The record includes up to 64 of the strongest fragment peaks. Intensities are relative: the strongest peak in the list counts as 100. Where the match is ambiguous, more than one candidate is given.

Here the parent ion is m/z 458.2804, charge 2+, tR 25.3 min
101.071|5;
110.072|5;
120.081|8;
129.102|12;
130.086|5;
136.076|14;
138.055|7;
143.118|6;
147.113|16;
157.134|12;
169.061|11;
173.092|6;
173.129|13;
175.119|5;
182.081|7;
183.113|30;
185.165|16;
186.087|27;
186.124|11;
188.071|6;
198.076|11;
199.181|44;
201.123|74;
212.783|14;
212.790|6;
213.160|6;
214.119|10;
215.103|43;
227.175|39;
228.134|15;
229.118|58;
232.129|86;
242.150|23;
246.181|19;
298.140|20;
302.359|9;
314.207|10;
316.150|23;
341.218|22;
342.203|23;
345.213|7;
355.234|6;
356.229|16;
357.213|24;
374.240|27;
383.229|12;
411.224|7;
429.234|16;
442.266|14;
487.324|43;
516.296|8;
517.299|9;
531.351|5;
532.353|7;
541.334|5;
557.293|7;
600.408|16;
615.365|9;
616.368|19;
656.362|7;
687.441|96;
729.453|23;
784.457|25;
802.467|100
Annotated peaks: y1 147.113 | y2 246.181 | y3 374.240 | y4 487.324 | y5 600.408 | y6 687.441 | y7 802.467 | b2 229.118 | b3 316.150 | b4 429.234 | y1-H2O 129.102 | y1-NH3 130.086 | y3-H2O 356.229 | y3-NH3 357.213 | y7-H2O 784.457 | b3-H2O 298.140 | b4-H2O 411.224 | a2 201.123 | internal LI-CO 199.181 | internal LI 227.175 | internal QV 228.134 | internal IQ 242.150 | internal SLI 314.207 | internal IQV 341.218 | internal LIQ 355.234 | internal SLIQ 442.266 | immonium Q 101.071
Matches: {"IDSLIQVK": 0.99}
Elemental formula: C41H74N10O13 | Share of listed intensity explained: 60% | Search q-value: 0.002

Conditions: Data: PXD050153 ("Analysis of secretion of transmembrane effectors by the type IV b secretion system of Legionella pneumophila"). The sample was prepared from Legionella pneumophila. The proteins were cleaved with trypsin. The instrument in this experiment was Q Exactive; ions were fragmented by HCD.